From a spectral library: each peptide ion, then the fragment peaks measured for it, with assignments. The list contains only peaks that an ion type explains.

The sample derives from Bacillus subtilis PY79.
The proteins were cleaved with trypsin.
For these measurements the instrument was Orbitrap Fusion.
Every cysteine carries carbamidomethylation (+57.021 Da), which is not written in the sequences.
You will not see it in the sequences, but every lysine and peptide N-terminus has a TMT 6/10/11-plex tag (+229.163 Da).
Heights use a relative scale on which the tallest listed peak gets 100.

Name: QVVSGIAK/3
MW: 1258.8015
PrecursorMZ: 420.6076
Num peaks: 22
230.170 34 whole tag
330.235 15 a1
358.229 78 b1
376.277 50 y1
429.303 24 a2
440.272 1 b2-NH3
447.314 100 y2
457.298 88 b2
528.372 8 a3
556.367 26 b3
560.398 5 y3
599.410 1 y4-H2O
615.405 3 a4
617.420 7 y4
625.389 11 b4-H2O
643.400 27 b4
672.425 4 a5
682.410 14 b5-H2O
686.442 1 y5-H2O
700.421 35 b5
704.453 13 y5
785.511 2 y6-H2O
ID confidence: 0.99